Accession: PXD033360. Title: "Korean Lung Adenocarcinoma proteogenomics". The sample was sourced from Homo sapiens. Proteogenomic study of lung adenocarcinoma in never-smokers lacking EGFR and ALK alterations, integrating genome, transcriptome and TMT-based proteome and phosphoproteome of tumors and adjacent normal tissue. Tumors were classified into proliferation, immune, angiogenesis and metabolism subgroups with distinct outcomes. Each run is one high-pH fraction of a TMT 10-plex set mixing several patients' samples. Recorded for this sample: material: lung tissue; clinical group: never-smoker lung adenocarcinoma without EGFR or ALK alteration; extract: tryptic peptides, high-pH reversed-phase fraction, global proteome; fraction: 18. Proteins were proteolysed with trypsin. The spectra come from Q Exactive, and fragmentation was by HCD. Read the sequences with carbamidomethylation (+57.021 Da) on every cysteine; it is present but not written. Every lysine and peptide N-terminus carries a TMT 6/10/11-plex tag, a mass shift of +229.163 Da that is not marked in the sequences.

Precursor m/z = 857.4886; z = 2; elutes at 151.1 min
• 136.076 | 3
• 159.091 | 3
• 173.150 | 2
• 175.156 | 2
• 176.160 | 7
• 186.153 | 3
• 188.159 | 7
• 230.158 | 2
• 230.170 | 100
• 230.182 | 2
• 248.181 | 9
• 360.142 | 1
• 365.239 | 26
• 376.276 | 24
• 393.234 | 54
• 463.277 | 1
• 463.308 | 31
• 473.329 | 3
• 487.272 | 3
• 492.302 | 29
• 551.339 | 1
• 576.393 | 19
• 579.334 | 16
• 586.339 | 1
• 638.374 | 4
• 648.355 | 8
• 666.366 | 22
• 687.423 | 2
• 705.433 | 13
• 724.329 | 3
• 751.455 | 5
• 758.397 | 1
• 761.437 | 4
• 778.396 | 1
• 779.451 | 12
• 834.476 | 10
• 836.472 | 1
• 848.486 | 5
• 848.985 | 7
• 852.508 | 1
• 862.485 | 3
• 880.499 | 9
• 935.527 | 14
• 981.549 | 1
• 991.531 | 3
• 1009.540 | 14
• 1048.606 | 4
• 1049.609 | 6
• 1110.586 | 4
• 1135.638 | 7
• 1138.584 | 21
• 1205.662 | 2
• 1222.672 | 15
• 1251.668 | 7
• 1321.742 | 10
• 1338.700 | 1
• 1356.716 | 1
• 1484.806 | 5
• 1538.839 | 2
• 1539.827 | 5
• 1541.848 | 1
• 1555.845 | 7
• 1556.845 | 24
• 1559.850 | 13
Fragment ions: 376.276 = y1 +K, 463.308 = y2 +S, 576.393 = y3 +I, 705.433 = y4 +E, 834.476 = y5 +E, 935.527 = y6 +T, 1048.606 = y7 +L, 1135.638 = y8 +S, 1222.672 = y9 +S, 1321.742 = y10 +V, 393.234 = b1 +Y, 492.302 = b2 +V, 579.334 = b3 +S, 666.366 = b4 +S, 779.451 = b5 +L, 880.499 = b6 +T, 1009.540 = b7 +E, 1138.584 = b8 +E, 1251.668 = b9 +I, 1338.700 = b10 +S, 687.423 = y4-H2O, 648.355 = b4-H2O, 761.437 = b5-H2O, 862.485 = b6-H2O, 991.531 = b7-H2O, 365.239 = a1, 551.339 = a3, 638.374 = a4, 751.455 = a5, 852.508 = a6, 981.549 = a7, 1110.586 = a8, 848.486 = p-H2O(2+), 360.142 = int. TEE, 136.076 = imm. Y, 230.170 = intact tag, 848.985 = p-H2O(2+) M+1, 1049.609 = y7 M+1
First choice: YVSSLTEEISK [99%]
Mods: only the fixed ones; Theoretical neutral mass: 1712.9602 Da; Error: +1.4 ppm; Explained intensity: 83%; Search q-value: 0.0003; Taxon: Homo sapiens; Measured neutral mass: 1712.963 Da